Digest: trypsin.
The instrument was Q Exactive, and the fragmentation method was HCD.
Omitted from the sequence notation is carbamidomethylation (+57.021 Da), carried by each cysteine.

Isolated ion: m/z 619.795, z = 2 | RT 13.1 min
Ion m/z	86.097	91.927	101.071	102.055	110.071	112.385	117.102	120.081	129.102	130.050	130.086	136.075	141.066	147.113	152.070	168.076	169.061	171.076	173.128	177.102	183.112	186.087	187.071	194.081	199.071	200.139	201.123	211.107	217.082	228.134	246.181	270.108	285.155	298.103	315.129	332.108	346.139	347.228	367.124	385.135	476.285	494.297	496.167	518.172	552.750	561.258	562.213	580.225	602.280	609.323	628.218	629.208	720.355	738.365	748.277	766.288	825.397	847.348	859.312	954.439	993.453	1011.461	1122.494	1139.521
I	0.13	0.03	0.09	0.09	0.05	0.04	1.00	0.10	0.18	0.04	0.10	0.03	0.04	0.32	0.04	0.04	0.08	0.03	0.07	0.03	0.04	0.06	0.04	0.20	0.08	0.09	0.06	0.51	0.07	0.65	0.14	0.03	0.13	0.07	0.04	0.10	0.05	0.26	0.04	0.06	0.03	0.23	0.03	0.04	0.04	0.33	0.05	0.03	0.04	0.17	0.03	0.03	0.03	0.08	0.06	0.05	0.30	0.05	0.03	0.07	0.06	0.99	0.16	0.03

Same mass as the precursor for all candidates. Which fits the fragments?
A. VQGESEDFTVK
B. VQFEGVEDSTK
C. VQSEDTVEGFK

VQGESEDFTVK, candidate A. Matched b and y ions stand at 12 for A, 5 for B and 4 for C.

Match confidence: 0.90
Assigned peaks:
y1+: 147.11
y2+: 246.18
y3+: 347.23
y4+: 494.30
y5+: 609.32
y6+: 738.37
y7+: 825.40
y8+: 954.44
y9+: 1011.46
y10+: 1139.52
b2+: 228.13
b3+: 285.16
y1-H2O+: 129.10
y1-NH3+: 130.09
y4-H2O+: 476.29
y6-H2O+: 720.36
y9-H2O+: 993.45
y10-NH3+: 1122.49
y10-H2O++: 561.26
b2-NH3+: 211.11
a2+: 200.14
internal GE-H2O: 169.06
internal TV-CO: 173.13
internal TV-H2O: 183.11
internal QG: 186.09
internal GE: 187.07
internal ES-H2O: 199.07
internal TV: 201.12
internal ES: 217.08
internal QGE: 315.13
internal SED: 332.11
imm. Q: 101.07
imm. E: 102.06
imm. F: 120.08